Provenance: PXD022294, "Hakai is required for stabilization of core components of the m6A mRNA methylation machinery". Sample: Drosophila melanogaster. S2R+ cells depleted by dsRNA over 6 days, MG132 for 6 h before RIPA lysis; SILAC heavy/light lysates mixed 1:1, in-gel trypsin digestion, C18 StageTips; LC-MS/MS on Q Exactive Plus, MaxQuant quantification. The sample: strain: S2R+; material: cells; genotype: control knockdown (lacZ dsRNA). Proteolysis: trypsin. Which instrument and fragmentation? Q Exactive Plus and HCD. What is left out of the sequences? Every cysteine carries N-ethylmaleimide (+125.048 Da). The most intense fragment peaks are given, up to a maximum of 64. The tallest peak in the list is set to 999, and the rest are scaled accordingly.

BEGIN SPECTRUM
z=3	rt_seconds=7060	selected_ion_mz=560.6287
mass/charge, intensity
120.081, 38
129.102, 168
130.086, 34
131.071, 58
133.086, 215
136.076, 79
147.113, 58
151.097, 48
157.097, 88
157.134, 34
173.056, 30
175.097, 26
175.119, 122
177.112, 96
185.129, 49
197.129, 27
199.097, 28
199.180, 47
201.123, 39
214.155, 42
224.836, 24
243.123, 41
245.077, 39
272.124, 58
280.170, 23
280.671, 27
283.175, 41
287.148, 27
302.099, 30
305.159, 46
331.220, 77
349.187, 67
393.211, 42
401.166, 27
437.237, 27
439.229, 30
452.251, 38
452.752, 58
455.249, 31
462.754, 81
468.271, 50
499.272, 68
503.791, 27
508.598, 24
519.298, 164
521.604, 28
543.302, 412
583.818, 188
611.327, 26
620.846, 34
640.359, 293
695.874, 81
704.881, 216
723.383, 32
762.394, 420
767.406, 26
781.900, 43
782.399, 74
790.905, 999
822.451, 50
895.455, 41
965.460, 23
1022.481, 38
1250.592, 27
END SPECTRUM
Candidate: VGDELELHIDVERR (high)
Mods: none; Explained intensity: 59%; Cleavages seen: 10 of 13; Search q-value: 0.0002; Measured neutral mass: 1678.864 Da; Order not shown by the fragments: H8-D10, V11-E12
Labelled peaks: 129.102 (a2+), 157.097 (b2+), 173.056 (internal-GD), 175.119 (y1+), 245.077 (internal-DE), 272.124 (b3+), 280.170 (y4++), 302.099 (internal-GDE), 331.220 (y2+), 401.166 (b4+), 462.754 (y7++), 508.598 (y12+++), 519.298 (y8++), 583.818 (y9++), 640.359 (y10++), 695.874 (y11-H2O++), 704.881 (y11++), 762.394 (y12++), 781.900 (y13-H2O++), 782.399 (y13-NH3++), 790.905 (y13++)